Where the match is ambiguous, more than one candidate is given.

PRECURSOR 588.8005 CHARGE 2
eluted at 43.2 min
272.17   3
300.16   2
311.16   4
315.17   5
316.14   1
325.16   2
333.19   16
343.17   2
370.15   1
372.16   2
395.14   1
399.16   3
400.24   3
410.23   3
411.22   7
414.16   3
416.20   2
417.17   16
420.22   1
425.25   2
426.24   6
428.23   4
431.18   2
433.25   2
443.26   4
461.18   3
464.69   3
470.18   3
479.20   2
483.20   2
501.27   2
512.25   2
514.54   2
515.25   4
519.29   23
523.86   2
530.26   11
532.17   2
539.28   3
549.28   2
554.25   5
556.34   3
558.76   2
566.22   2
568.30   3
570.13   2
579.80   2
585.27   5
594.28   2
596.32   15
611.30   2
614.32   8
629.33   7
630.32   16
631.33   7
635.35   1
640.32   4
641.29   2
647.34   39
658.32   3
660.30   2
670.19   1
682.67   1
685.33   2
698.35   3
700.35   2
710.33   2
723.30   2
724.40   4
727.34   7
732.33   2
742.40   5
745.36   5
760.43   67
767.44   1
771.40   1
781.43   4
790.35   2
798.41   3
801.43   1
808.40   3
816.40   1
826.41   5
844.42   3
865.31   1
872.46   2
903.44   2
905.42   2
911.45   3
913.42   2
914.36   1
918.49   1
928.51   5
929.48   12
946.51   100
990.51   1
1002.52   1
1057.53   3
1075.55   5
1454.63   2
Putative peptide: TEWLQSVKW
Confidence in the match: 0.99
Mods: none
Chemical formula: C56H81N13O15
Calculated monoisotopic mass: 1175.5975 Da
Bond coverage: 7 of 8
Protein match: Probable ATP-dependent RNA helicase DDX60 (DDX60, Q8IY21)
Observed mass: 1175.586 Da
Peak assignments:
- internal WL-28, 272.17
- internal WL, 300.16
- internal QSV, 315.17
- y2, 333.19
- b3-18, 399.16
- b3, 417.17
- internal WLQ, 428.23
- internal QSVK, 443.26
- y4-18, 501.27
- b4-18, 512.25
- internal WLQS, 515.25
- y4, 519.29
- b4, 530.26
- parent-18^2+, 579.80
- y5-18, 629.33
- y5-17, 630.32
- b5-17, 641.29
- y5, 647.34
- b5, 658.32
- b6-18, 727.34
- b6, 745.36
- y6, 760.43
- b7-18, 826.41
- b7, 844.42
- y7-18, 928.51
- y7-17, 929.48
- y7, 946.51
- y8-18, 1057.53
- y8, 1075.55

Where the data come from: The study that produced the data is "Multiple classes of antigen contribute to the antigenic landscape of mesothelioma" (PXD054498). The sample under study is from Homo sapiens. Experimental condition: material: pleural effusion cells; clinical group: epithelioid malignant pleural mesothelioma; extract: HLA class I peptides (W6/32 immunoprecipitation). Which protease was used? None; the peptides were measured undigested. The instrument in this experiment was Bruker Daltonics timsTOF series.